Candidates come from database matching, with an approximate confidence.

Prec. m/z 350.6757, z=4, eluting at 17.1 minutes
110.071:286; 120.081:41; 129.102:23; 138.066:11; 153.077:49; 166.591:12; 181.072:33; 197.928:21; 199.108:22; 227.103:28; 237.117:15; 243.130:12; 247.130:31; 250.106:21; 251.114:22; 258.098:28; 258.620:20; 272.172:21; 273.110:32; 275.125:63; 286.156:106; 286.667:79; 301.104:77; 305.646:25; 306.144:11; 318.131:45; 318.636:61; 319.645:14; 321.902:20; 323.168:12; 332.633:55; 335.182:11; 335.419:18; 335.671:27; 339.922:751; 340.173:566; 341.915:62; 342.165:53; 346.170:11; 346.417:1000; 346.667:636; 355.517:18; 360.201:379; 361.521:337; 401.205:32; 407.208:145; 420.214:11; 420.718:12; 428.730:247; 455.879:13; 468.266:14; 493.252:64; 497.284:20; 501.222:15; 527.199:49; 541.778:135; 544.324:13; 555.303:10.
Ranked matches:
1. [Carbamyl]-HHPEHFSGRPR: confident, 99%
Molecular formula: C60H86N24O16 | Calculated mass: 1398.6654 Da | From protein: Fibronectin (FN1, P02751) | Measured neutral mass: 1398.674 Da | Residues the ladder does not order: S7-R9, P10-R11
Peak assignments: {"110.071": "imm(H)", "120.081": "imm(F)", "153.077": "a1", "181.072": "b1", "199.108": "int PE-CO", "227.103": "int PE", "247.130": "y8^4+", "272.172": "y2", "286.156": "y7^3+", "286.667": "y5^2+", "318.131": "b2", "346.170": "precursor-H2O^4+", "346.417": "precursor-NH3^4+", "346.667": "precursor-NH3^4+ M+1", "360.201": "y6^2+", "361.521": "y9^3+", "407.208": "y10^3+", "420.214": "y7-NH3^2+", "428.730": "y7^2+", "468.266": "y4-NH3", "493.252": "y8^2+", "501.222": "int HPEH", "541.778": "y9^2+", "555.303": "y5-NH3"}

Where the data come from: Organism of origin: Homo sapiens. Conditions of this sample: clinical group: histologically normal; time: adult; material: lung; extract: basic reversed-phase peptide fractionation; method: basic reversed-phase fractionation, LTQ Orbitrap Velos; fraction: 22. The proteins had been digested by trypsin. Fragmentation mode: HCD.